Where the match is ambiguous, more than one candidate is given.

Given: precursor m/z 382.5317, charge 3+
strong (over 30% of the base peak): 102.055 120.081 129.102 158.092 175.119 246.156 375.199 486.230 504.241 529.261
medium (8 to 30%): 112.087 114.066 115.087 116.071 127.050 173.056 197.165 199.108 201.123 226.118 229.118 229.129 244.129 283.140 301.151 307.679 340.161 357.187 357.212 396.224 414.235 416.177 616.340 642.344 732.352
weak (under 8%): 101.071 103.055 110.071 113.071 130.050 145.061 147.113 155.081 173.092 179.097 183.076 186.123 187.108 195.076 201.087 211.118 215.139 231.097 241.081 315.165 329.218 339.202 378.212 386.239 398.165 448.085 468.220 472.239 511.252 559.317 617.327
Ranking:
1. GDKIDLEEAR	99%
Calculated monoisotopic mass: 1144.5724 Da; Explained intensity: 65%; Backbone bonds with an ion: 8 of 9; Measured neutral mass: 1144.573 Da; Residues the ladder does not order: G1-D2
Marked peaks: 175.119 y1 +R | 246.156 y2 +A | 375.199 y3 +E | 504.241 y4 +E | 617.327 y5 +L | 732.352 y6 +D | 173.056 b2 +GD | 301.151 b3 +K | 414.235 b4 +I | 529.261 b5 +D | 642.344 b6 +L | 158.092 y1-NH3 | 229.129 y2-NH3 | 357.187 y3-H2O | 179.097 y3-H2O++ | 486.230 y4-H2O | 283.140 b3-H2O | 396.224 b4-H2O | 199.108 b4-NH3++ | 511.252 b5-H2O | 145.061 a2 | 386.239 a4 | 173.092 internal EA-CO | 183.076 internal EA-H2O | 201.087 internal EA | 201.123 internal ID-CO | 229.118 internal ID | 244.129 internal DK | 357.212 internal DKI | 472.239 internal DKID | 102.055 immonium E | 112.087 immonium R-NH3

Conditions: Species sampled: Synechococcus elongatus PCC 7942 = FACHB-805. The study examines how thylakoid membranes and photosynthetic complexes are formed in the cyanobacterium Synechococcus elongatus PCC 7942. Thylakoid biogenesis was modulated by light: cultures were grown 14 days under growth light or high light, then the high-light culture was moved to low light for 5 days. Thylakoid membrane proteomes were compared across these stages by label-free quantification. Experimental condition: strain: PCC 7942; material: isolated thylakoid membranes; genotype: wild type; medium: BG11; treatment: growth light (40 µmol photons m-2 s-1); time: 14 days. For digestion, trypsin was used. Run on Q Exactive.